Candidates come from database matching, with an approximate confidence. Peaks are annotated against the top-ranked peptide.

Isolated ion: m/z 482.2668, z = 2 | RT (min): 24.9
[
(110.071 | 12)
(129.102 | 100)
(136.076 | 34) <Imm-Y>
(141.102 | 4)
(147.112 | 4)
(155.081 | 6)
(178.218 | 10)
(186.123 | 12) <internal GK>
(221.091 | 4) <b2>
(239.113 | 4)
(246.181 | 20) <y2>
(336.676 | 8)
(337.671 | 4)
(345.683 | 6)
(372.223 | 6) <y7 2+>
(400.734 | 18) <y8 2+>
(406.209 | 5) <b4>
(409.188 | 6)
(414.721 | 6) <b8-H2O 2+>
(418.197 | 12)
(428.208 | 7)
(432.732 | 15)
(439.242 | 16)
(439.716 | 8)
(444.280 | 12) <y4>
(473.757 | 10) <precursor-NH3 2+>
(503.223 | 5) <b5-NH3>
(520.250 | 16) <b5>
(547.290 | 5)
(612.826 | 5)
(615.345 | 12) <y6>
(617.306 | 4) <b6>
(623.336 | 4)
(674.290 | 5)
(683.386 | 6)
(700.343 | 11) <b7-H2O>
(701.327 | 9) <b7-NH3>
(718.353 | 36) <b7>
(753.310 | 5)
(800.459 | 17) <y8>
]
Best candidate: YGKGNPTKV
Assignment confidence: high, 99%
Mods: none; Monoisotopic mass: 962.5185 Da; Error: +0.5 ppm; Explained intensity: 48%; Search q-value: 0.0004; Protein: Carbamoyl-phosphate synthase [ammonia], mitochondrial (CPS1, P31327); Neutral mass: 962.519 Da; Residues whose order the peaks leave open: K8-V9

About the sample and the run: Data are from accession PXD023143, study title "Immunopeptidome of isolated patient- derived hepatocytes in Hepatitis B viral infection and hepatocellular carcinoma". The sample derives from Homo sapiens. The sample: extract: HLA-I bound peptides (immunoprecipitation). Protease: none. Fragment spectra were generated by HCD and measured on Orbitrap Fusion Lumos.